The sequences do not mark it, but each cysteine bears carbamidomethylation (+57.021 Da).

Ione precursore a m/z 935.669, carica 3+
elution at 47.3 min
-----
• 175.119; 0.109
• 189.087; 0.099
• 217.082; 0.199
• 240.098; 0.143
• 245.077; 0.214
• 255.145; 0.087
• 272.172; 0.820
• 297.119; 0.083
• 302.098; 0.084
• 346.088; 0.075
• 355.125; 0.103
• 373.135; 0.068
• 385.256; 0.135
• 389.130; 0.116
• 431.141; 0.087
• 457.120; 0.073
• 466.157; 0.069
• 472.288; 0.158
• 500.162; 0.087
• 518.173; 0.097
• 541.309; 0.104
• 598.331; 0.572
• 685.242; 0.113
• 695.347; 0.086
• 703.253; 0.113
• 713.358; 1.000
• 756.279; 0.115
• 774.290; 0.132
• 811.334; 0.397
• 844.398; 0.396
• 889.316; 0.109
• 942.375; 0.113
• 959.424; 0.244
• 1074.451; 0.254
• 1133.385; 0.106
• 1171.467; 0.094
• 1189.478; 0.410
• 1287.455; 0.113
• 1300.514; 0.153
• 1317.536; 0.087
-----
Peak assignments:
y1: 175.119
y2: 272.172
y3: 385.256
y4: 472.288
y7: 811.334
y8: 942.375
y11: 1287.455
b2: 217.082
b4: 389.130
b5: 518.173
b7: 703.253
b8: 774.290
b9: 889.316
b11: 1133.385
y2-NH3: 255.145
y5-H3PO4: 541.309
y6-H3PO4: 598.331
y7-H3PO4: 713.358
y8-H3PO4: 844.398
y9-H3PO4: 959.424
y10-H3PO4: 1074.451
y11-H3PO4: 1189.478
y12-H3PO4: 1317.536
b5-H2O: 500.162
b7-H2O: 685.242
b8-H2O: 756.279
a2: 189.087
int DE: 245.077
int EGD: 302.098
int DDD: 346.088
int DEQ-H2O: 355.125
int DEQ: 373.135
int EGDE: 431.141
Candidates:
  SEGDEGQADEDEQQDDDMN(deam)GS(ph)SLPR (confidence 90%)
Modifications: deamidation on N19 and phosphorylation on S21
Backbone bonds with an ion: 14 of 24
Source protein: DNA replication licensing factor MCM6 (MCM6, P53091)
Location: 206-230
Protein's organism: Saccharomyces cerevisiae
Measured neutral mass: 2803.985 Da
Residues whose order the peaks leave open: S1-E2, G3-D4, G6-Q7, E10-D11, E12-Q14, N19-S21

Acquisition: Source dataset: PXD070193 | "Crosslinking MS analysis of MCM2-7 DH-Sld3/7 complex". The analysed material came from Saccharomyces cerevisiae. Experimental condition: run type: fraction series; material: purified MCM2-7 double hexamer-Sld3/Sld7 protein complex; treatment: BS3 crosslinking; dose: 5 mM BS3; extract: tryptic peptides, size exclusion enriched crosslinked peptides; fraction: SEC fraction 9. Digestion enzyme: trypsin. Data were collected on Orbitrap Fusion Lumos.